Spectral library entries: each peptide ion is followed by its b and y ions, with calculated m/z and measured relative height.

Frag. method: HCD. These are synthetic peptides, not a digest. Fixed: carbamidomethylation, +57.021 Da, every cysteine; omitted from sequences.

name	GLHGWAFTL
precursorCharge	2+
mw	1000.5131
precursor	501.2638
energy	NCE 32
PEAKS
mz = 132.102 intensity = 79 ion = y_1
mz = 171.113 intensity = 2 ion = b_2
mz = 233.150 intensity = 100 ion = y_2
mz = 308.172 intensity = 25 ion = b_3
mz = 311.658 intensity = 6 ion = b_6^2
mz = 365.193 intensity = 25 ion = b_4
mz = 435.716 intensity = 7 ion = b_8^2
mz = 551.273 intensity = 28 ion = b_5
mz = 622.310 intensity = 97 ion = b_6
mz = 769.378 intensity = 73 ion = b_7
mz = 870.426 intensity = 18 ion = b_8
$$$$

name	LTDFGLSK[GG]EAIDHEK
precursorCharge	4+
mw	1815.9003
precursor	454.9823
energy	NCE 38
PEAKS
mz = 147.113 intensity = 46 ion = y_1
mz = 207.111 intensity = 8 ion = y_3^2
mz = 215.139 intensity = 29 ion = b_2
mz = 276.155 intensity = 31 ion = y_2
mz = 321.166 intensity = 3 ion = y_5^2
mz = 330.166 intensity = 18 ion = b_3
mz = 356.685 intensity = 3 ion = y_6^2
mz = 413.214 intensity = 100 ion = y_3
mz = 528.241 intensity = 93 ion = y_4
mz = 534.256 intensity = 12 ion = b_5
mz = 542.275 intensity = 16 ion = y_8^2
mz = 585.791 intensity = 31 ion = y_9^2
mz = 641.325 intensity = 50 ion = y_5
mz = 642.333 intensity = 30 ion = y_10^2
mz = 670.844 intensity = 12 ion = y_11^2
mz = 712.362 intensity = 80 ion = y_6
mz = 744.378 intensity = 3 ion = y_12^2
mz = 841.405 intensity = 81 ion = y_7
mz = 1083.543 intensity = 11 ion = y_8
mz = 1170.575 intensity = 19 ion = y_9
$$$$

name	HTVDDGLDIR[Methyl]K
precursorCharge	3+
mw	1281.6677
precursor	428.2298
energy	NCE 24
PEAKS
mz = 147.113 intensity = 4 ion = y_1
mz = 215.660 intensity = 20 ion = y_3^2
mz = 239.114 intensity = 16 ion = b_2
mz = 273.174 intensity = 21 ion = y_4^2
mz = 284.622 intensity = 5 ion = b_5^2
mz = 313.132 intensity = 3 ion = b_6^2
mz = 317.230 intensity = 6 ion = y_2
mz = 329.716 intensity = 15 ion = y_5^2
mz = 338.182 intensity = 4 ion = b_3
mz = 358.227 intensity = 66 ion = y_6^2
mz = 369.674 intensity = 1 ion = b_7^2
mz = 415.740 intensity = 29 ion = y_7^2
mz = 430.314 intensity = 33 ion = y_3
mz = 453.209 intensity = 17 ion = b_4
mz = 473.254 intensity = 8 ion = y_8^2
mz = 522.788 intensity = 23 ion = y_9^2
mz = 545.341 intensity = 100 ion = y_4
mz = 568.236 intensity = 29 ion = b_5
mz = 568.788 intensity = 7 ion = b_10^2
mz = 573.312 intensity = 41 ion = y_10^2
mz = 625.258 intensity = 69 ion = b_6
mz = 658.425 intensity = 7 ion = y_5
mz = 715.446 intensity = 4 ion = y_6
mz = 738.342 intensity = 6 ion = b_7
mz = 830.473 intensity = 3 ion = y_7
mz = 853.369 intensity = 8 ion = b_8
mz = 945.500 intensity = 8 ion = y_8
$$$$

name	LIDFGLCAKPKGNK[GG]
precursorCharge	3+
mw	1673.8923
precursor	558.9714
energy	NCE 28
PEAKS
mz = 227.175 intensity = 11 ion = b_2
mz = 261.156 intensity = 2 ion = y_1
mz = 342.202 intensity = 4 ion = b_3
mz = 432.220 intensity = 2 ion = y_3
mz = 508.769 intensity = 2 ion = y_8^2
mz = 565.311 intensity = 3 ion = y_9^2
mz = 593.822 intensity = 10 ion = y_10^2
mz = 657.368 intensity = 8 ion = y_5
mz = 667.356 intensity = 17 ion = y_11^2
mz = 724.869 intensity = 100 ion = y_12^2
mz = 781.411 intensity = 17 ion = y_13^2
mz = 785.463 intensity = 3 ion = y_6
mz = 856.500 intensity = 2 ion = y_7
mz = 1016.531 intensity = 4 ion = y_8
$$$$

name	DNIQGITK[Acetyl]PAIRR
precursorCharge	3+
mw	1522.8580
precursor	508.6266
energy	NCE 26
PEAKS
mz = 175.119 intensity = 1 ion = y_1
mz = 230.077 intensity = 35 ion = b_2
mz = 306.701 intensity = 1 ion = y_5^2
mz = 343.161 intensity = 9 ion = b_3
mz = 391.753 intensity = 2 ion = y_6^2
mz = 442.277 intensity = 16 ion = y_7^2
mz = 498.819 intensity = 8 ion = y_8^2
mz = 527.330 intensity = 100 ion = y_9^2
mz = 591.359 intensity = 90 ion = y_10^2
mz = 612.394 intensity = 1 ion = y_5
mz = 647.901 intensity = 29 ion = y_11^2
$$$$

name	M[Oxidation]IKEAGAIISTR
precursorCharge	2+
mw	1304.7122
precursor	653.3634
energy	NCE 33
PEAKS
mz = 175.119 intensity = 10 ion = y_1
mz = 261.127 intensity = 19 ion = b_2
mz = 276.167 intensity = 2 ion = y_2
mz = 363.199 intensity = 12 ion = y_3
mz = 389.222 intensity = 6 ion = b_3
mz = 459.256 intensity = 2 ion = y_9^2
mz = 476.283 intensity = 12 ion = y_4
mz = 518.264 intensity = 12 ion = b_4
mz = 523.304 intensity = 56 ion = y_10^2
mz = 579.846 intensity = 4 ion = y_11^2
mz = 589.301 intensity = 4 ion = b_5
mz = 660.404 intensity = 8 ion = y_6
mz = 717.425 intensity = 52 ion = y_7
mz = 788.462 intensity = 75 ion = y_8
mz = 830.444 intensity = 4 ion = b_8
mz = 917.505 intensity = 100 ion = y_9
mz = 1045.600 intensity = 58 ion = y_10
$$$$

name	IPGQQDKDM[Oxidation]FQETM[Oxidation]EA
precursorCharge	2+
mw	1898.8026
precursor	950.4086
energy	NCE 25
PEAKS
mz = 211.144 intensity = 10 ion = b_2
mz = 219.098 intensity = 4 ion = y_2
mz = 268.166 intensity = 3 ion = b_3
mz = 366.133 intensity = 52 ion = y_3
mz = 396.224 intensity = 13 ion = b_4
mz = 467.181 intensity = 53 ion = y_4
mz = 524.283 intensity = 11 ion = b_5
mz = 596.223 intensity = 15 ion = y_5
mz = 639.310 intensity = 17 ion = b_6
mz = 652.801 intensity = 5 ion = b_11^2
mz = 717.322 intensity = 16 ion = b_12^2
mz = 724.282 intensity = 12 ion = y_6
mz = 767.405 intensity = 10 ion = b_7
mz = 767.846 intensity = 26 ion = b_13^2
mz = 816.829 intensity = 2 ion = y_13^2
mz = 841.363 intensity = 45 ion = b_14^2
mz = 845.340 intensity = 9 ion = y_14^2
mz = 871.350 intensity = 7 ion = y_7
mz = 882.432 intensity = 15 ion = b_8
mz = 893.867 intensity = 100 ion = y_15^2
mz = 905.885 intensity = 95 ion = b_15^2
mz = 1018.386 intensity = 5 ion = y_8
mz = 1029.467 intensity = 9 ion = b_9
mz = 1133.413 intensity = 2 ion = y_9
mz = 1176.535 intensity = 15 ion = b_10
mz = 1261.508 intensity = 5 ion = y_10
mz = 1304.594 intensity = 22 ion = b_11
mz = 1376.534 intensity = 4 ion = y_11
mz = 1433.637 intensity = 24 ion = b_12
mz = 1504.593 intensity = 2 ion = y_12
mz = 1534.684 intensity = 12 ion = b_13
mz = 1689.673 intensity = 5 ion = y_14
$$$$

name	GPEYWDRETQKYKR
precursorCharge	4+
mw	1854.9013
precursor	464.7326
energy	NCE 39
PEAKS
mz = 155.081 intensity = 48 ion = b_2
mz = 175.119 intensity = 100 ion = y_1
mz = 233.642 intensity = 7 ion = y_3^2
mz = 284.124 intensity = 10 ion = b_3
mz = 297.690 intensity = 8 ion = y_4^2
mz = 303.214 intensity = 40 ion = y_2
mz = 370.212 intensity = 6 ion = y_8^3
mz = 408.555 intensity = 2 ion = y_9^3
mz = 412.243 intensity = 6 ion = y_6^2
mz = 464.218 intensity = 1 ion = b_11^3
mz = 466.277 intensity = 94 ion = y_3
mz = 470.581 intensity = 12 ion = y_10^3
mz = 476.764 intensity = 2 ion = y_7^2
mz = 524.935 intensity = 20 ion = y_11^3
mz = 554.815 intensity = 33 ion = y_8^2
mz = 567.950 intensity = 7 ion = y_12^3
mz = 594.372 intensity = 41 ion = y_4
mz = 612.328 intensity = 43 ion = y_9^2
mz = 705.368 intensity = 86 ion = y_10^2
mz = 722.431 intensity = 8 ion = y_5
mz = 786.900 intensity = 18 ion = y_11^2
mz = 823.478 intensity = 5 ion = y_6
mz = 851.421 intensity = 6 ion = y_12^2
$$$$

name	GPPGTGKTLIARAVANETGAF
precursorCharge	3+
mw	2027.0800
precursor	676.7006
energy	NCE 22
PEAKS
mz = 155.081 intensity = 2 ion = b_2
mz = 166.086 intensity = 64 ion = y_1
mz = 237.123 intensity = 16 ion = y_2
mz = 294.145 intensity = 7 ion = y_3
mz = 395.193 intensity = 6 ion = y_4
mz = 524.235 intensity = 2 ion = y_5
mz = 575.341 intensity = 2 ion = b_12^2
mz = 638.278 intensity = 1 ion = y_6
mz = 660.393 intensity = 13 ion = b_14^2
mz = 695.912 intensity = 9 ion = b_15^2
mz = 709.315 intensity = 2 ion = y_7
mz = 752.933 intensity = 8 ion = b_16^2
mz = 809.452 intensity = 1 ion = b_9
mz = 817.455 intensity = 23 ion = b_17^2
mz = 867.979 intensity = 28 ion = b_18^2
mz = 888.984 intensity = 1 ion = y_18^2
mz = 896.489 intensity = 74 ion = b_19^2
mz = 932.008 intensity = 100 ion = b_20^2
mz = 937.510 intensity = 6 ion = y_19^2
$$$$